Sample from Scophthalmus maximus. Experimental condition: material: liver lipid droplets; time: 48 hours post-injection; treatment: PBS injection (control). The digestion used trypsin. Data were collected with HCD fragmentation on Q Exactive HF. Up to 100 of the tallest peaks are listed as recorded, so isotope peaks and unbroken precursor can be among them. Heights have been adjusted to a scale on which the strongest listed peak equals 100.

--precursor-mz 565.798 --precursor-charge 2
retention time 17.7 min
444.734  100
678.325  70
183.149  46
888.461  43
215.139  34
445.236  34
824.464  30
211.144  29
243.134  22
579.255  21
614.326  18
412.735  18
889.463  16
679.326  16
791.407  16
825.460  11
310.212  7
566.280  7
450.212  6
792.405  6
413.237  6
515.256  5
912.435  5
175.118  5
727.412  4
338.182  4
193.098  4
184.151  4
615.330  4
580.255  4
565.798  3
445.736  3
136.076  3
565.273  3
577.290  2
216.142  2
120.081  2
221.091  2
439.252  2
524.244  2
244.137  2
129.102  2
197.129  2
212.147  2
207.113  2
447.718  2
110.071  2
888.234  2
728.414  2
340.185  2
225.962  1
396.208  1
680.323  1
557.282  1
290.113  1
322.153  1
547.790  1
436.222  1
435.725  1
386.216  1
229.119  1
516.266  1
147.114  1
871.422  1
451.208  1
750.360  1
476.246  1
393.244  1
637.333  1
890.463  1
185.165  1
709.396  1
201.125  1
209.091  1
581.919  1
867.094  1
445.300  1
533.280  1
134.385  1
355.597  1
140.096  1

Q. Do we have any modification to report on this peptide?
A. Yes, record oxidation on M8.

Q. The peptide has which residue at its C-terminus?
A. R, that is, arginine.

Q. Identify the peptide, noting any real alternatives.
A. LEPIVEQM(+15.99)R
Confidence: 99%
Alternative assignments: none in contention

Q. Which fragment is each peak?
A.
* 175.118 = y1
* 322.153 = y2
* 450.212 = y3
* 579.255 = y4
* 678.325 = y5
* 791.407 = y6
* 396.208 = y6²⁺
* 888.461 = y7
* 444.734 = y7²⁺
* 243.134 = b2
* 340.185 = b3
* 386.216 = y3-CH4SO
* 515.256 = y4-CH4SO
* 614.326 = y5-CH4SO
* 727.412 = y6-CH4SO
* 824.464 = y7-CH4SO
* 412.735 = y7-CH4SO²⁺
* 435.725 = y7-H2O²⁺
* 436.222 = y7-NH3²⁺
* 215.139 = a2
* 557.282 = prec-NH3²⁺
* 565.798 = prec²⁺
* 183.149 = int PI-CO
* 201.125 = int VE-CO
* 211.144 = int PI
* 229.119 = int VE
* 310.212 = int PIV
* 439.252 = int EPIV
* 184.151 = int PI-CO isotope
* 212.147 = int PI isotope
* 216.142 = a2 isotope
* 244.137 = b2 isotope
* 413.237 = y7-CH4SO²⁺ isotope
* 445.236 = y7²⁺ isotope
* 445.736 = y7²⁺ 2nd isotope
* 580.255 = y4 isotope
* 615.330 = y5-CH4SO isotope
* 679.326 = y5 isotope
* 680.323 = y5 2nd isotope
* 728.414 = y6-CH4SO isotope
* 792.405 = y6 isotope
* 825.460 = y7-CH4SO isotope
* 889.463 = y7 isotope
* 890.463 = y7 2nd isotope